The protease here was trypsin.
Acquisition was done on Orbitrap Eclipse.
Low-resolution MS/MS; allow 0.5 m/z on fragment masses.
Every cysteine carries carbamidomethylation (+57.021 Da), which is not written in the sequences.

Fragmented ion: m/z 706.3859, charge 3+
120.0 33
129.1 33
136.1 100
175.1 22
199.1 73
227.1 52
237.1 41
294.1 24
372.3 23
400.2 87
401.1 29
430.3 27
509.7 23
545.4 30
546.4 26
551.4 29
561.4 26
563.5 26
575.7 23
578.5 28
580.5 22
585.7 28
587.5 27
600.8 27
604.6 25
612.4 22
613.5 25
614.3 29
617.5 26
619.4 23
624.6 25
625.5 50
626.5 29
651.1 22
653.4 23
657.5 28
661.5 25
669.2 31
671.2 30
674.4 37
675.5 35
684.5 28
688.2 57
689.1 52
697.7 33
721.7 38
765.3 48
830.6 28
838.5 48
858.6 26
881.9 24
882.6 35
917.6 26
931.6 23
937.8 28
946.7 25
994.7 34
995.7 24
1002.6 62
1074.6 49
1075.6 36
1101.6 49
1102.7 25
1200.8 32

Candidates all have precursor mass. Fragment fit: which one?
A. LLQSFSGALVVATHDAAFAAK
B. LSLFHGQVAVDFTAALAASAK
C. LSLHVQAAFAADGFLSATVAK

A

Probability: 0.99
Annotation: 120.0 Imm-F; 199.1 a2; 227.1 b2; 551.4 y11(2+); 561.4 y6-17 or a5; 578.5 y6; 600.8 y12(2+); 657.5 y13(2+); 721.7 y15(2+); 765.3 y16(2+); 830.6 y8; 838.5 y17(2+); 881.9 y18(2+); 917.6 b9; 931.6 y9; 1002.6 y10 or y20(2+); 1101.6 y11; 1102.7 y11+i; 1200.8 y12